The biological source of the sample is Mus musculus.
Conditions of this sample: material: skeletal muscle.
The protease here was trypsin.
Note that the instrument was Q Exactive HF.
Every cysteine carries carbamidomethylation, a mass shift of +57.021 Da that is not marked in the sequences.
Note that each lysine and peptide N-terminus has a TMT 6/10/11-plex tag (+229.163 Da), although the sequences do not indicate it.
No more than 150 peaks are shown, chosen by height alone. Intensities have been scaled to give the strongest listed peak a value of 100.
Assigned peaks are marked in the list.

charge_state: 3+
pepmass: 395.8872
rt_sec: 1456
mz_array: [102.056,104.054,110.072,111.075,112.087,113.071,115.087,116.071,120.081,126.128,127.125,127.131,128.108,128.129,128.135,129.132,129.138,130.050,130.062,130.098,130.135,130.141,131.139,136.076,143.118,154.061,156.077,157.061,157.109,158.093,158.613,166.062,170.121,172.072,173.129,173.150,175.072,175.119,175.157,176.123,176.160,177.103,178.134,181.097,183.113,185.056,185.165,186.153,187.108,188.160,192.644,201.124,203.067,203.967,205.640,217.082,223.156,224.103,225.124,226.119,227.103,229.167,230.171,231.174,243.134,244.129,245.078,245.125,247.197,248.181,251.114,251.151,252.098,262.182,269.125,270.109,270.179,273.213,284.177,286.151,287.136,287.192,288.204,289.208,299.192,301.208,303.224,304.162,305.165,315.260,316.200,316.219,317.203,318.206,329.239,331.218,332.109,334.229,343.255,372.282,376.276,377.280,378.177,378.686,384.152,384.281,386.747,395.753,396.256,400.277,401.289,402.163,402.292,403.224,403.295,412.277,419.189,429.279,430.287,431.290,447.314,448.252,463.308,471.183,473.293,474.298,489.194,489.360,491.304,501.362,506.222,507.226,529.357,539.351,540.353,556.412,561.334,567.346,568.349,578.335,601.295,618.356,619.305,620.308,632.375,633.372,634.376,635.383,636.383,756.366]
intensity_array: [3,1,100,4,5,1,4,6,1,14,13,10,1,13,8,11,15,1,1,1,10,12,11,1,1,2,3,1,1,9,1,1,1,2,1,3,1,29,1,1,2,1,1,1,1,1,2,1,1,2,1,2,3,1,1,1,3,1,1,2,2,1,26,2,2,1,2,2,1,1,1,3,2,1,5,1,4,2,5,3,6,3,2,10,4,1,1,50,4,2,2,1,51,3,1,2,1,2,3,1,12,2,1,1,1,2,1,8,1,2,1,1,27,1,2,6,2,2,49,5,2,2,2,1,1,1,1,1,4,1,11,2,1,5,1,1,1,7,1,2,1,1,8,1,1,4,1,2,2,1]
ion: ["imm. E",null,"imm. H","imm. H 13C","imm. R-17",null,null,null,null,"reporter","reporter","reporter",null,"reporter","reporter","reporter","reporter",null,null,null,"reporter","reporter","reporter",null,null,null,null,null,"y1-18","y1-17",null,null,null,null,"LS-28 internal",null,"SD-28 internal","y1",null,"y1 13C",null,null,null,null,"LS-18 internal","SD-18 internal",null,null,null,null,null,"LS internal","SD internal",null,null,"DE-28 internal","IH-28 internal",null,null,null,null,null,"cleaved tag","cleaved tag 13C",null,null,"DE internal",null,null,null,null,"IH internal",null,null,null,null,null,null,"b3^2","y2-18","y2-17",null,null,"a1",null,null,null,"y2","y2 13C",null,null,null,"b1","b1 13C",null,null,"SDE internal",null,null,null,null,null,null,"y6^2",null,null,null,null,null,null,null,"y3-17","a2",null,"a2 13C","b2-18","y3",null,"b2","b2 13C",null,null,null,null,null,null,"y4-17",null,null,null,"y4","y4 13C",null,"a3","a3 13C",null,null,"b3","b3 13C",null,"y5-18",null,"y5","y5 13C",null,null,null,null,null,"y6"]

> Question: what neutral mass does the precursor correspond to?
1184.640 Da, from (m/z − 1.00728) × 3.

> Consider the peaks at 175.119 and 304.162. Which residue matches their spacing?
The gap equals 129.043 and corresponds to glutamate (E), which has a residue mass of 129.043.

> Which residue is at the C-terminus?
Arginine [R].

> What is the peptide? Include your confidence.
SIHLSDER (near certain)

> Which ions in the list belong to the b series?
b1, b2 and b3.

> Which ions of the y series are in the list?
y1, y2, y3, y4, y5 and y6.

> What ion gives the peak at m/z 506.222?
mz=506.222; ion=y4; description=the last 4 residues (SDER), charge 1+

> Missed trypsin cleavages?
None.